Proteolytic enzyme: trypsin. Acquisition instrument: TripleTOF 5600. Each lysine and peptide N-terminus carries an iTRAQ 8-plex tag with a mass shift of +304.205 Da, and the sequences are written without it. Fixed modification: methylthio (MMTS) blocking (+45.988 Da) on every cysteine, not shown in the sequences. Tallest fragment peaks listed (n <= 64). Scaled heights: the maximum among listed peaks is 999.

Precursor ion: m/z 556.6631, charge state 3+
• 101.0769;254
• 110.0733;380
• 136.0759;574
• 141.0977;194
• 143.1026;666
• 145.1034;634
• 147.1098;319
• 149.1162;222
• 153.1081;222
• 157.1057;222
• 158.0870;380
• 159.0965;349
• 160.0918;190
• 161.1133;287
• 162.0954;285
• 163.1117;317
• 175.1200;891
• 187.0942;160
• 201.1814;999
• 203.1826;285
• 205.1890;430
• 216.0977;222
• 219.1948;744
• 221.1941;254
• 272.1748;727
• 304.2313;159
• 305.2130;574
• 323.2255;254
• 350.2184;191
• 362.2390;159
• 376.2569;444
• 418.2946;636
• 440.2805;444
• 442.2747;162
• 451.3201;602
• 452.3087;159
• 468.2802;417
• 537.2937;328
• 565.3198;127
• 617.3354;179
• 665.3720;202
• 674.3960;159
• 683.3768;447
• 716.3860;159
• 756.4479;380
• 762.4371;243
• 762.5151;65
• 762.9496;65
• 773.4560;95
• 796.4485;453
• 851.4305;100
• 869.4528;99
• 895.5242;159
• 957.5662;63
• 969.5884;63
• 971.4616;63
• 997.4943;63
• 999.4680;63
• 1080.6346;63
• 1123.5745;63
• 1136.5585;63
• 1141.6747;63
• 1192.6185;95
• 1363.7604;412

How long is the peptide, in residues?
A total of 11 residues.

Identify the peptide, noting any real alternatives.
YSQLVVETIRR [near certain]

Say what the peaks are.
136.0759 is Imm-Y; 175.1200 is y1; 305.2130 is tag ion; 440.2805 is a1; 468.2802 is b1; 537.2937 is b2-H2O; 665.3720 is b3-H2O; 674.3960 is y5; 683.3768 is b3; 756.4479 is y6-NH3; 773.4560 is y6; 796.4485 is b4; 895.5242 is b5

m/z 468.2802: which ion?
m/z 468.2802 represents b1, namely the first residue (Y), charge 1+.

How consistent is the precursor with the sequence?
The m/z calculates to 556.6630, so the error is +0.1 ppm.